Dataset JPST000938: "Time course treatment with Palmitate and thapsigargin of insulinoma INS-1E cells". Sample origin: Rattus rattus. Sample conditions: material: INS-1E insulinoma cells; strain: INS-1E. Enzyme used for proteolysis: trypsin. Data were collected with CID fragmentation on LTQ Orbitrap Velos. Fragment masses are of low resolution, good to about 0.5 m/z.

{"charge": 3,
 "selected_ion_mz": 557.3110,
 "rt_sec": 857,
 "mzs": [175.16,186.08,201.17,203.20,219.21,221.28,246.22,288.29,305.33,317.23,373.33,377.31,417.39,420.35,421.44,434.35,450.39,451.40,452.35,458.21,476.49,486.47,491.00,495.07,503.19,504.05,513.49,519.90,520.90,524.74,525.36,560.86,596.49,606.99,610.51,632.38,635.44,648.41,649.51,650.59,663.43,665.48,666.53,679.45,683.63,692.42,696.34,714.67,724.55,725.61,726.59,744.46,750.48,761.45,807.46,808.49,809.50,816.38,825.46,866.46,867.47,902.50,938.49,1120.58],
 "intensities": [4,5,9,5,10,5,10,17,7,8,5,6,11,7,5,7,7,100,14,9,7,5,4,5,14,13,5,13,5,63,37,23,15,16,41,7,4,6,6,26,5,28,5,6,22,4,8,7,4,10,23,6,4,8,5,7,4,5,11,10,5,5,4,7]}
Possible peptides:
  [+42.0106]-AEQSDK[+304.2054]DVK[+304.2054]: confident
Formula: C57[13C]14H120N18[15N]2O25; Intensity explained: 40%; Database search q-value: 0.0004; Neutral mass: 1668.911 Da; Order not shown by the fragments: D5-K6
Peak annotations: 451.40 = y1; 610.51 = b8++; 665.48 = y3; 650.59 = y6++; 560.86 = b7++; 606.99 = y5++; 503.19 = b6++; 452.35 = y1 iso1; 519.90 = y8+++; 458.21 = b4; 714.67 = y7++; 1120.58 = b7; 648.41 = y3-NH3; 666.53 = y3 iso1